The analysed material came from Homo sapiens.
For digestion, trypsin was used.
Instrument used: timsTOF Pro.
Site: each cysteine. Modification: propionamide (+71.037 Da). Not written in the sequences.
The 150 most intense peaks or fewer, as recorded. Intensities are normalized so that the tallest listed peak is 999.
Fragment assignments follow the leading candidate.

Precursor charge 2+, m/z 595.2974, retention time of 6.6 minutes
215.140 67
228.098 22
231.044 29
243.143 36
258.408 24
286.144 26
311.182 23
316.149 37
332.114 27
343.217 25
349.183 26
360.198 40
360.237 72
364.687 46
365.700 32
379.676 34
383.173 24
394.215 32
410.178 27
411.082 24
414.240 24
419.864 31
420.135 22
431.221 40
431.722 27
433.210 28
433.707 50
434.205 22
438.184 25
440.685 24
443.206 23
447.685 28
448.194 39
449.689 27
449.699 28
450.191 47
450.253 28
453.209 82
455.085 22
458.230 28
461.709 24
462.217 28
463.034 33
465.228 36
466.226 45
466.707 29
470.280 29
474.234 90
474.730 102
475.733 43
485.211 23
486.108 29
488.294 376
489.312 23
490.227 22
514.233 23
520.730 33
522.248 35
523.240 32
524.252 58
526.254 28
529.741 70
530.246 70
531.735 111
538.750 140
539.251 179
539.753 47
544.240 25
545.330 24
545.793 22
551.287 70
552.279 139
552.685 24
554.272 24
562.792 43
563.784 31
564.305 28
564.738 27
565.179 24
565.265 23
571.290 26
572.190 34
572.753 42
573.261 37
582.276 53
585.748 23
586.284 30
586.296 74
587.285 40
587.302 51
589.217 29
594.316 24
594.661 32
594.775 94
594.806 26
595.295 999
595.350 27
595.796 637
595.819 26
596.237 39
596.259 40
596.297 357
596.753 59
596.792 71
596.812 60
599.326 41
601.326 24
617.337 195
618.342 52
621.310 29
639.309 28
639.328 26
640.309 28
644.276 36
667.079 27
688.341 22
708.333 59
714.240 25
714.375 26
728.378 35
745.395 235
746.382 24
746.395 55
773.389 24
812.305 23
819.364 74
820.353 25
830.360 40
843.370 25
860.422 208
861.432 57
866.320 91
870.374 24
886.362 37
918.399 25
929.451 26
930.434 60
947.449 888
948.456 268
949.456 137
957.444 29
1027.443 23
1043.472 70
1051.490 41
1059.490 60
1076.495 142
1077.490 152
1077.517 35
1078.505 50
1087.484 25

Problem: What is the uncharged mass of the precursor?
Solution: 1188.580 Da [(m/z − 1.00728) × 2].

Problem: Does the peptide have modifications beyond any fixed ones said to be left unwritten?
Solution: None to report.

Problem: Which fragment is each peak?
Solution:
- y3+ +GRK, 360.237
- y4+ +Q, 488.294
- y5+ +E, 617.337
- y6+ +Q, 745.395
- y7+ +D, 860.422
- y8+ +S, 947.449
- y8++, 474.234
- y9+ +E, 1076.495
- y9++, 538.750
- b7+, 830.360
- b9+ +GR, 1043.472
- b9++, 522.248
- y4-H2O+, 470.280
- y5-H2O+, 599.326
- y6-NH3+, 728.378
- y6-NH3++, 364.687
- y8-H2O+, 929.451
- y8-NH3+, 930.434
- y8-H2O++, 465.228
- y9-NH3+, 1059.490
- y9-H2O++, 529.741
- y9-NH3++, 530.246
- a2+, 215.140
- precursor-H2O++, 586.284
- precursor++, 595.295
- y9++ iso1, 539.251
- y9++ iso2, 539.753
- precursor++ iso1, 595.796
- y5+ iso1, 618.342
- y6+ iso1, 746.395
- y7+ iso1, 861.432
- y8+ iso1, 948.456
- y8+ iso2, 949.456
- y9+ iso1, 1077.490

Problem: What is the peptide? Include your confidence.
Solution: IESDQEQGRK
Probability: 99%

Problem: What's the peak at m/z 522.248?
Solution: The identity of the m/z 522.248 peak is b9++: the first 9 residues (IESDQEQGR), charge 2+.

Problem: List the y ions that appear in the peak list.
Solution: y3, y4, y5, y6, y7, y8 and y9.

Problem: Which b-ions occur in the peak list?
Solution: b7 and b9.

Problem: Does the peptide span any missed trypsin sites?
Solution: 1 altogether: after R9.